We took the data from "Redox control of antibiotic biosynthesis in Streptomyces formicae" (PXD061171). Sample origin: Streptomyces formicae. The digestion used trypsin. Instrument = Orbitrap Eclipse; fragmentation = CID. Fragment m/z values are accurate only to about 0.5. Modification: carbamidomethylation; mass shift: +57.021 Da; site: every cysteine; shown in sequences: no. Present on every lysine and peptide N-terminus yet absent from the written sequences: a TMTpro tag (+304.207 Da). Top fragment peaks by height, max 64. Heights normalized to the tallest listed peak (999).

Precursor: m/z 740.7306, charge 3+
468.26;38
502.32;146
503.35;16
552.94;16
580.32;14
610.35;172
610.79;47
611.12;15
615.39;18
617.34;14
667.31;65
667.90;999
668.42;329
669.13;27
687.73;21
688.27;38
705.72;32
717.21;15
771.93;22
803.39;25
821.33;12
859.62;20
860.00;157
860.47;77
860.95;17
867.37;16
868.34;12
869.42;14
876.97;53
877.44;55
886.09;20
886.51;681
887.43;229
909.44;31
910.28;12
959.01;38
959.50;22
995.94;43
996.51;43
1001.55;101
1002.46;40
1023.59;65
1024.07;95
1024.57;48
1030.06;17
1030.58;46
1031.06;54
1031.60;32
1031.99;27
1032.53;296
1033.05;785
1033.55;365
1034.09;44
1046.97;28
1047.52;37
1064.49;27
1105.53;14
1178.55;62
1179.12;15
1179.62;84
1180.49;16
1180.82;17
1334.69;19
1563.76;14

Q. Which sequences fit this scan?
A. {"YFGKDDPATDVVER": "high"}

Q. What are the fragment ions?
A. b1 468.26 | y4 502.32 | y4 M+1 503.35 | b5^2+ 610.35 | b6^2+ 667.90 | y12^2+ 803.39 | b10^2+ 860.00 | y13^2+ 876.97 | y8 886.51 | y8 M+1 887.43 | b11^2+ 909.44 | b12^2+ 959.01 | y9 1001.55 | y9 M+1 1002.46 | b13^2+ 1023.59

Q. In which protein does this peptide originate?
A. Outer membrane stress sensor protease DegS (KY5_2774, A0A291Q840), residues 332 to 345.